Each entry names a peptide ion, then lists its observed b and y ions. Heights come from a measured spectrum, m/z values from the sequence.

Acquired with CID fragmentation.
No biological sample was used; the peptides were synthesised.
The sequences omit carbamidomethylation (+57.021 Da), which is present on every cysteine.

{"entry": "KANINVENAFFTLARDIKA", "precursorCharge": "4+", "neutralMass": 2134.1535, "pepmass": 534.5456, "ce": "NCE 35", "mass": [200.139,271.158,314.182,320.692,331.234,337.203,345.538,385.214,393.745,394.561,418.240,427.266,442.235,444.269,446.261,456.254,477.754,499.268,517.803,541.309,551.288,570.305,591.338,602.362,608.000,624.822,626.856,640.378,669.693,675.346,682.709,683.878,731.888,748.399,769.420,797.933,883.463,954.500], "RelativeIntensity": [22,76,33,119,65,11,22,293,22,163,43,152,130,119,22,228,380,119,532,185,76,76,847,22,22,22,402,271,11,65,22,999,11,619,98,195,33,65], "ann": ["b2","b5²⁺","b3","b6²⁺","y3","y6²⁺","y9³⁺","b7²⁺","y7²⁺","y10³⁺","y11³⁺","b4","b8²⁺","y8²⁺","y4","y12³⁺","b9²⁺","y13³⁺","y9²⁺","b5","b10²⁺","y15³⁺","y10²⁺","y5","y16³⁺","b11²⁺","y11²⁺","b6","y18³⁺","b12²⁺","b18³⁺","y12²⁺","b13²⁺","y13²⁺","b7","y14²⁺","b8","b9"]}

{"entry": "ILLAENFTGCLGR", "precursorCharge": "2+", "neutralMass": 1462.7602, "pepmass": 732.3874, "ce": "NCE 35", "mass": [227.175,232.140,340.259,345.224,411.297,462.721,505.255,527.243,540.339,562.277,619.303,654.382,663.324,675.845,801.451,810.393,902.498,924.436,959.520,1053.478,1119.550,1124.515,1232.634,1237.599,1289.656], "RelativeIntensity": [110,250,130,140,90,10,240,40,150,739,999,170,839,110,170,460,200,729,130,679,150,679,460,400,110], "ann": ["b2","y2","b3","y3","b4","y8²⁺","y4","y9²⁺","b5","y5","y11²⁺","b6","y6","y12²⁺","b7","y7","b8","y8","b9","y9","b10","y10","b11","y11","b12"]}

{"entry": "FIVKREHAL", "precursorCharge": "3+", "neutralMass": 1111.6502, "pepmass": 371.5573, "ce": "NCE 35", "mass": [132.102,203.139,261.160,377.222,426.756,455.767,483.298,491.285], "RelativeIntensity": [30,30,70,20,999,110,350,190], "ann": ["y1","y2","b2","y6²⁺","y7²⁺","b7²⁺","y8²⁺","b8²⁺"]}

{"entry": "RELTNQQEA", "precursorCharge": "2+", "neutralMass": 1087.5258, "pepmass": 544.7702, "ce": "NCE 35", "mass": [219.098,286.151,347.156,371.696,399.235,435.725,475.215,500.283,589.258,614.326,690.305,742.384,803.389,870.443], "RelativeIntensity": [30,20,40,20,70,70,30,999,30,60,40,130,10,180], "ann": ["y2","b2","y3","b6²⁺","b3","b7²⁺","y4","b4","y5","b5","y6","b6","y7","b7"]}

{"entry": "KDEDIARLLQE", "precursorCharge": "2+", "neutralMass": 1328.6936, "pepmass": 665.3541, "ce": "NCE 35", "mass": [244.129,276.119,329.698,336.664,373.172,389.203,414.714,471.256,479.272,488.199,502.287,527.798,591.828,601.283,658.388,672.320,729.425,828.421,842.509,941.505,957.536,1054.589,1086.579,1182.648,1201.606], "RelativeIntensity": [80,90,30,30,60,50,10,140,10,340,70,170,999,190,170,30,519,160,689,230,270,649,360,110,599], "ann": ["b2","y2","y5²⁺","b6²⁺","b3","y3","b7²⁺","b8²⁺","y8²⁺","b4","y4","b9²⁺","b10²⁺","b5","y5","b6","y6","b7","y7","b8","y8","b9","y9","b10","y10"]}

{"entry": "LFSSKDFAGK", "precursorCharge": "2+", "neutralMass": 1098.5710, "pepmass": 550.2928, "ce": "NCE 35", "mass": [204.134,261.160,275.171,333.184,348.192,376.701,420.217,422.240,435.224,448.729,477.240,493.751,537.267,563.319,665.362,678.346,752.394,825.414,839.426,896.451,953.473,986.494], "RelativeIntensity": [40,180,30,20,40,20,619,290,20,10,30,569,140,20,90,190,180,20,999,60,110,30], "ann": ["y2","b2","y3","y6²⁺","b3","y7²⁺","y8²⁺","y4","b4","b8²⁺","b9²⁺","y9²⁺","y5","b5","y6","b6","y7","b7","y8","b8","b9","y9"]}

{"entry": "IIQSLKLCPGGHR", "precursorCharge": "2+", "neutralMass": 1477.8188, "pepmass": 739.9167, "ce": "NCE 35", "mass": [227.175,312.178,355.234,369.199,426.221,442.266,462.745,519.287,523.274,527.310,555.350,555.821,562.803,584.331,626.833,652.861,683.304,796.388,924.483,956.560,1037.567,1124.599,1252.658,1304.714], "RelativeIntensity": [20,20,50,20,30,90,30,40,519,50,80,20,100,10,270,20,809,999,649,210,120,220,70,120], "ann": ["b2","y2","b3","y3","y4","b4","y8²⁺","y9²⁺","y5","b9²⁺","b5","b10²⁺","y10²⁺","b11²⁺","y11²⁺","b12²⁺","y6","y7","y8","b8","y9","y10","y11","b12"]}